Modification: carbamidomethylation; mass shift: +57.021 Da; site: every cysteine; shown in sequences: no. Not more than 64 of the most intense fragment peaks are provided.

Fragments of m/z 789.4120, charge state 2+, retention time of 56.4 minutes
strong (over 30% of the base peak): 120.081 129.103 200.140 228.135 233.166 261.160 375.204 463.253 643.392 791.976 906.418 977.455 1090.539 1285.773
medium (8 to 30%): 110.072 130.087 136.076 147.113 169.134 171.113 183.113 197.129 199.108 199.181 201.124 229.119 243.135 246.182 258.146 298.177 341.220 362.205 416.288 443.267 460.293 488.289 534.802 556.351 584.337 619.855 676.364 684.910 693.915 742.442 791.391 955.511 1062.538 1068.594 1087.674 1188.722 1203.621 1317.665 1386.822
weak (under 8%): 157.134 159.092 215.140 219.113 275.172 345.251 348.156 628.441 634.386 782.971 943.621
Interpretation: FLNLLAN(+0.98)DNVTSQK
Assignment confidence: 0.99
Modifications: deamidation on N7
Monoisotopic mass: 1576.8097 Da
Precursor error: -0.2 ppm
Intensity explained: 55%
Residues the ladder does not order: F1-L2, N9-V10
Peak annotations: 147.113 [y(1)+ +K]; 275.172 [y(2)+ +Q]; 362.205 [y(3)+ +S]; 463.253 [y(4)+ +T]; 676.364 [y(6)+ +NV]; 791.391 [y(7)+ +D]; 906.418 [y(8)+ +N(+0.98)]; 977.455 [y(9)+ +A]; 1090.539 [y(10)+ +L]; 1203.621 [y(11)+ +L]; 1317.665 [y(12)+ +N]; 261.160 [b(2)+ +FL]; 375.204 [b(3)+ +N]; 488.289 [b(4)+ +L]; 129.103 [y(1)-H2O+]; 130.087 [y(1)-NH3+]; 258.146 [y(2)-NH3+]; 233.166 [a(2)+]; 460.293 [a(4)+]; 183.113 [internal VT-H2O]; 200.140 [internal LN-CO]; 201.124 [internal VT]; 228.135 [internal LN]; 341.220 [internal LNL]; 120.081 [immonium F]

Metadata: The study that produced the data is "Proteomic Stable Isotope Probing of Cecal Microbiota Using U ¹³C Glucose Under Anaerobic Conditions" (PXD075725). Sample details: organism: mouse cecal microbiota; treatment: 100% U-13C glucose labelling; medium: deoxygenated M9 medium with 0.3 g/L sodium thioglycolate; setting: anaerobic incubation. The protein sample was treated with trypsin for digestion. Spectra from Orbitrap Fusion Lumos, fragmentation method HCD.